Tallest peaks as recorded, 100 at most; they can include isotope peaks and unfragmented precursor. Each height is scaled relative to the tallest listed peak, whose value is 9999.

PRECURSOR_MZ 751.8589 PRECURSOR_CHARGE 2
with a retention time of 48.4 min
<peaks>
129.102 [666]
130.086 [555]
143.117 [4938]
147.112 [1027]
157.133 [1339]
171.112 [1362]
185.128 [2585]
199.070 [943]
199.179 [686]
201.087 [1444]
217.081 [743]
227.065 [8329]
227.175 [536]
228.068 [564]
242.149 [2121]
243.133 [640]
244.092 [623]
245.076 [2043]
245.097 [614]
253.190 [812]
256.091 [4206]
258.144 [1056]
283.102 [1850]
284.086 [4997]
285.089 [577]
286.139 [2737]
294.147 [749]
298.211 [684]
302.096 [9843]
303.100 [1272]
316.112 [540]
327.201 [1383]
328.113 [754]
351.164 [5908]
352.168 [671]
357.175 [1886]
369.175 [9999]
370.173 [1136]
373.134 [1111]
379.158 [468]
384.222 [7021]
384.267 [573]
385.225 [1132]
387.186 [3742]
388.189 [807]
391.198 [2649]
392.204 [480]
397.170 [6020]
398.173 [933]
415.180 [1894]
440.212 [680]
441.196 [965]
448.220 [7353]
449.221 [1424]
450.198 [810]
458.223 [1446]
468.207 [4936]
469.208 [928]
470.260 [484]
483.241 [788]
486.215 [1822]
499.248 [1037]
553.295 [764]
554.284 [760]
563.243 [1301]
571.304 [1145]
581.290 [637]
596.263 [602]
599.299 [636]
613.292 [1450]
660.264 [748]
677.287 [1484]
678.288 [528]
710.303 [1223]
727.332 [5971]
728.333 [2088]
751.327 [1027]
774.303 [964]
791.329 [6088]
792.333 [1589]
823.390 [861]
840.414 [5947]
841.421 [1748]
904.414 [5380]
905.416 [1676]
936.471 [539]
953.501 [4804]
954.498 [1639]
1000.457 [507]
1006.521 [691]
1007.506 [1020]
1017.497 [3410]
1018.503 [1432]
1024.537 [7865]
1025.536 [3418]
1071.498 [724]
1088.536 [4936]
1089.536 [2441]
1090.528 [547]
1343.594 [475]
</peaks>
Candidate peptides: {"EDGIALINNDGPM(+15.99)K": "99%"}
Calculated mass: 1501.7083 Da | Precursor mass error: -3.3 ppm | Cleavages seen: 12 of 13 | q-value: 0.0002 | From protein: 2-oxoglutarate:ferredoxin oxidoreductase, gamma subunit (forC, A0A0K2G856) | Measured neutral mass: 1501.703 Da | Residues whose order the peaks leave open: E1-D2
Annotation: 129.10 y1-H2O, 130.09 y1-NH3, 143.12 int GI-CO, 147.11 y1, 157.13 int IA-CO, 171.11 int GI, 185.13 int IA, 199.18 int LI-CO, 217.08 a2, 227.07 b2-H2O, 227.18 int LI, 228.07 b2-H2O 13C, 242.15 int GIA, 245.08 b2, 284.09 b3-H2O, 285.09 b3-H2O 13C, 286.14 int DGI, 294.15 y2, 298.21 int IAL, 302.10 b3, 303.10 b3 13C, 327.20 y3-CH4SO, 357.18 int DGIA, 384.22 y4-CH4SO, 385.23 y4-CH4SO 13C, 387.19 a4, 388.19 a4 13C, 391.20 y3, 392.20 y3 13C, 397.17 b4-H2O, 398.17 b4-H2O 13C, 415.18 b4, 448.22 y4, 449.22 y4 13C, 458.22 a5, 468.21 b5-H2O, 469.21 b5-H2O 13C, 486.22 b5, 499.25 y5-CH4SO, 563.24 y5, 571.30 a6, 581.29 b6-H2O, 599.30 b6, 613.29 y6-CH4SO, 660.26 y6-NH3, 677.29 y6, 678.29 y6 13C, 727.33 y7-CH4SO, 728.33 y7-CH4SO 13C, 774.30 y7-NH3, 791.33 y7, 792.33 y7 13C, 840.41 y8-CH4SO, 841.42 y8-CH4SO 13C, 904.41 y8, 905.42 y8 13C, 953.50 y9-CH4SO, 954.50 y9-CH4SO 13C, 1017.50 y9, 1018.50 y9 13C, 1024.54 y10-CH4SO, 1025.54 y10-CH4SO 13C, 1071.50 y10-NH3, 1088.54 y10, 1089.54 y10 13C

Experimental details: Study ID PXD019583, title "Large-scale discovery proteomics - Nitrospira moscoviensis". The specimen is from Nitrospira moscoviensis. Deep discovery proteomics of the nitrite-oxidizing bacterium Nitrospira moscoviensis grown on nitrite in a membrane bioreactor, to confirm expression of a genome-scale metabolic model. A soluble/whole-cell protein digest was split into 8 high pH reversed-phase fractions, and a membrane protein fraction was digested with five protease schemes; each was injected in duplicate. Sample details: run type: fraction series; strain: M-1; genome: NZ_CP011801.1; material: cells; medium: NOB mineral salts medium with nitrite; setting: membrane bioreactor, steady state; extract: soluble protein fraction, high pH reversed-phase fractionated; fraction: high pH fraction 2. Protein digestion was performed with trypsin. MS used: Q Exactive.